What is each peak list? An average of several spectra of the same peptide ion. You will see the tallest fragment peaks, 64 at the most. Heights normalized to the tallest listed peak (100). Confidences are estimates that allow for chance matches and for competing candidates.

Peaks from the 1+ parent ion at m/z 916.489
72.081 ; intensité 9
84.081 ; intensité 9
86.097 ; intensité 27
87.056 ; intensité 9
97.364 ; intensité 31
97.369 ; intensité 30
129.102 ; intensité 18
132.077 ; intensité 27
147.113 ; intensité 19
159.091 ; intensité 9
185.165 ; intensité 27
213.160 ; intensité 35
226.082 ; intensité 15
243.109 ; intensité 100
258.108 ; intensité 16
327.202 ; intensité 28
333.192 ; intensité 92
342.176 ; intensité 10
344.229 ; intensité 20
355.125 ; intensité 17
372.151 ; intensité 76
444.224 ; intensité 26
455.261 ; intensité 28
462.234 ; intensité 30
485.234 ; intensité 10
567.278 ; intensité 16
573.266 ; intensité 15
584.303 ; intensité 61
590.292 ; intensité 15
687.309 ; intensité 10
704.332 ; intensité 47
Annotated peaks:
y1 +K	147.113
y2 +W	333.192
y3 +E	462.234
y4 +Q	590.292
y5 +N	704.332
b2 +LV	213.160
b3 +N	327.202
b4 +Q	455.261
b5 +E	584.303
y1-H2O	129.102
y3-H2O	444.224
y4-NH3	573.266
y5-NH3	687.309
b5-NH3	567.278
a2	185.165
internal NQ	243.109
internal QE	258.108
internal VNQ	342.176
internal NQE	372.151
imm(V)	72.081
imm(K-NH3)	84.081
imm(L/I)	86.097
imm(N)	87.056
imm(W)	159.091
Peptide candidates:
1. LVNQEWK (0.99)
Modified residues: none
Calculated mass: 915.4814 Da
Matched intensity: 83%
Protein's organism: Escherichia coli

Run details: The biological material was derived from Escherichia coli. How were the ions fragmented? By HCD.